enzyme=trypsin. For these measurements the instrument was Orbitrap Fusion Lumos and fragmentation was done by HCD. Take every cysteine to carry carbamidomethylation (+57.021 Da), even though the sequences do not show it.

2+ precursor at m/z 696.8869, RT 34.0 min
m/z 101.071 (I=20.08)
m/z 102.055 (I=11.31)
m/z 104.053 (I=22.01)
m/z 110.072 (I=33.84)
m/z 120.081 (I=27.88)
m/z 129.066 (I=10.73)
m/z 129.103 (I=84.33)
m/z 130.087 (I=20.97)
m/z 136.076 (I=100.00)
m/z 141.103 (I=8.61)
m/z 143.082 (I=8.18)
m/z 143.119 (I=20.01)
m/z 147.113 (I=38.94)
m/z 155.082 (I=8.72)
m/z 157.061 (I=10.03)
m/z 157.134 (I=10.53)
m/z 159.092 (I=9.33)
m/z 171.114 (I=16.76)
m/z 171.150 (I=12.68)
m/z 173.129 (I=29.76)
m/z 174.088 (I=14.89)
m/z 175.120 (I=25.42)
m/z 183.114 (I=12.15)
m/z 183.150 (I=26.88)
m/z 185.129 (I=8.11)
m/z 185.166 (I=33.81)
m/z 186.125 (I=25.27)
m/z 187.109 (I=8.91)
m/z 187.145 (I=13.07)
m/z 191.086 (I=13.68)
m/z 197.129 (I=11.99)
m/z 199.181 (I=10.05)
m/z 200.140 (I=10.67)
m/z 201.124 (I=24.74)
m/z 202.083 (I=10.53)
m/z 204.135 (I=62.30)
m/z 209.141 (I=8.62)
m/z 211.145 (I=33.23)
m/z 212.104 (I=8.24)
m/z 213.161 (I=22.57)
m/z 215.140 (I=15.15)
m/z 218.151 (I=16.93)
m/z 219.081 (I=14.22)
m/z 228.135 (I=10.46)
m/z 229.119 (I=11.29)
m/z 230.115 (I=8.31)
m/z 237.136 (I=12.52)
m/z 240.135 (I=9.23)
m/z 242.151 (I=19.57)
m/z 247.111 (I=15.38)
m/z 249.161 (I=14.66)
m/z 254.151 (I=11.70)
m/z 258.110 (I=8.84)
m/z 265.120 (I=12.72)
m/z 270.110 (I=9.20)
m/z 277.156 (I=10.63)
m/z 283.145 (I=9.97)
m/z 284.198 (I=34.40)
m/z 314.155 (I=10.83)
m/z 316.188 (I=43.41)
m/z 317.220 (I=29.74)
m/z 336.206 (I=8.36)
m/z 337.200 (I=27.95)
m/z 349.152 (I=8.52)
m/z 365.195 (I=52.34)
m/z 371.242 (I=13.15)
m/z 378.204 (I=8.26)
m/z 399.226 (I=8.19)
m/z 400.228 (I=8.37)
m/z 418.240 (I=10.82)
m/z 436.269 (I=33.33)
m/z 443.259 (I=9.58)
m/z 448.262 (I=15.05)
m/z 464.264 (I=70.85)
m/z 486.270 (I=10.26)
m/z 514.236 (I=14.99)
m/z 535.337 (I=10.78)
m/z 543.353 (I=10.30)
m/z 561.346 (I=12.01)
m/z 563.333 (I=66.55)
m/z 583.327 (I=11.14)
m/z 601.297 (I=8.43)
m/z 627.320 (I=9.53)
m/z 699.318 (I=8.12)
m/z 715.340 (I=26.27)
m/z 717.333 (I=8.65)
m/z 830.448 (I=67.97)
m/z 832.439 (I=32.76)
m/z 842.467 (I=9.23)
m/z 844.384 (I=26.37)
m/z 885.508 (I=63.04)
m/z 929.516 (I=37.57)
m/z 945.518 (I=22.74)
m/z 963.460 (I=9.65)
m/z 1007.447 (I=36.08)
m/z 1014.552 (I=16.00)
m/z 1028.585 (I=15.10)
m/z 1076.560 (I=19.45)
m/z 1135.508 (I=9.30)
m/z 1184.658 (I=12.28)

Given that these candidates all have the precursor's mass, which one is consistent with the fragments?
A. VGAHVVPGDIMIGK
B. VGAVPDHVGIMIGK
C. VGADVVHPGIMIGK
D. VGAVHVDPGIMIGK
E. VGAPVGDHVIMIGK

Option A: VGAHVVPGDIMIGK. b and y ions with a match: 16 for A, 10 for B, 10 for C, 14 for D and 10 for E.

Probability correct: 99%
Assignments: imm. M at 104.053; imm. H at 110.072; a2 at 129.103; y1-NH3 at 130.087; y1 at 147.113; y2-H2O at 186.125; y2-NH3 at 187.109; a3 at 200.140; y2 at 204.135; b3 at 228.135; int(VPG) at 254.151; int(PGD) at 270.110; y3 at 317.220; int(HVV) at 336.206; a4 at 337.200; b4 at 365.195; a5 at 436.269; y4 at 448.262; b5 at 464.264; int(PGDIM) at 514.236; a6 at 535.337; y5 at 561.346; b6 at 563.333; y11(2+) at 583.327; int(PGDIMI) at 627.320; y8 at 830.448; b9 at 832.439; y9 at 929.516; b10 at 945.518; y10 at 1028.585; b11 at 1076.560